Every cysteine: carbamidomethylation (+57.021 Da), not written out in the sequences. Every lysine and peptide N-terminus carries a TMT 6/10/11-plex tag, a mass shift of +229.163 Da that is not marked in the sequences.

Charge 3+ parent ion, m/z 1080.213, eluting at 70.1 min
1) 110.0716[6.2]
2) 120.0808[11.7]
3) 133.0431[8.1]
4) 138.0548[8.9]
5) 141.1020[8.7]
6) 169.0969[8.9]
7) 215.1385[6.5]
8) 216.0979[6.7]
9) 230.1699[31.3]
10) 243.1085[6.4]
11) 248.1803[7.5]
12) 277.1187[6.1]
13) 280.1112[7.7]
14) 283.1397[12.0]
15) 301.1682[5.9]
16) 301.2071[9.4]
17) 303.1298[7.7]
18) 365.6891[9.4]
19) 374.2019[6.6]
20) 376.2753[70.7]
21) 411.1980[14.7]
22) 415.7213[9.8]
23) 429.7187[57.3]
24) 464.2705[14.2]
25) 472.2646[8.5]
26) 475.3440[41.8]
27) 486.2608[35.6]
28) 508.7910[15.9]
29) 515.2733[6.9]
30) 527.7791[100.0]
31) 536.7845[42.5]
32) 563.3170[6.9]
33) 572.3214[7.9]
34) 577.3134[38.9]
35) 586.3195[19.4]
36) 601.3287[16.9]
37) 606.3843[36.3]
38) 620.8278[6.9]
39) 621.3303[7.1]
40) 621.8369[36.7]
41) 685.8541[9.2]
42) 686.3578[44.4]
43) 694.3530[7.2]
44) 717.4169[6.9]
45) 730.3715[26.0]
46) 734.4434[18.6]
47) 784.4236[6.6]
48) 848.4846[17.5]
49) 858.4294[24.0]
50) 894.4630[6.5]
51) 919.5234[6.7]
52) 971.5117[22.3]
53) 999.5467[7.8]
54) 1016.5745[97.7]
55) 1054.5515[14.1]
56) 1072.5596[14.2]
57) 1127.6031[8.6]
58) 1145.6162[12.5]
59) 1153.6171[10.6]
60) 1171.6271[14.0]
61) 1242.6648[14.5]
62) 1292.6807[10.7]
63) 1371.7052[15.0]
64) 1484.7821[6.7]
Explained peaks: [(376.28, "y1"), (475.34, "y2"), (606.38, "y3"), (734.44, "y4"), (848.48, "y5"), (919.52, "y6"), (1016.57, "y7"), (508.79, "y7(2+)"), (1145.62, "y8"), (1292.68, "y9"), (301.21, "b1"), (464.27, "b2"), (601.33, "b3"), (301.17, "b3(2+)"), (730.37, "b4"), (365.69, "b4(2+)"), (858.43, "b5"), (429.72, "b5(2+)"), (971.51, "b6"), (486.26, "b6(2+)"), (1072.56, "b7"), (536.78, "b7(2+)"), (1171.63, "b8"), (586.32, "b8(2+)"), (1242.66, "b9"), (621.84, "b9(2+)"), (1371.71, "b10"), (686.36, "b10(2+)"), (1484.78, "b11"), (717.42, "y4-NH3"), (999.55, "y7-NH3"), (1127.60, "y8-H2O"), (1054.55, "b7-H2O"), (527.78, "b7-H2O(2+)"), (1153.62, "b8-H2O"), (577.31, "b8-H2O(2+)"), (784.42, "b12-H2O(2+)"), (141.10, "int(PA-CO)"), (169.10, "int(PA)"), (215.14, "int(LT)"), (216.10, "int(TN)"), (243.11, "int(NQ)"), (277.12, "int(FE)"), (283.14, "int(PAN)"), (303.13, "int(TNS)"), (411.20, "int(PANQ)"), (110.07, "immonium H"), (120.08, "immonium F"), (133.04, "immonium C(cam)"), (230.17, "intact tag")]
Interpretation: AYHEQLTVAEITNSCFEPANQMVK [99%]
Modifications: only the fixed ones
Formula: C136[13C]8H226N34[15N]2O44S2
Theoretical neutral mass: 3237.6204 Da
Species: Oreochromis niloticus
Observed mass: 3237.617 Da

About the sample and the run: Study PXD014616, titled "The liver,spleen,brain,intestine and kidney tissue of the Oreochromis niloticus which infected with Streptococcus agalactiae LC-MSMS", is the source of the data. Organism of origin: Oreochromis niloticus niloticus. The protease used was trypsin. Instrument = Q Exactive; fragmentation = HCD.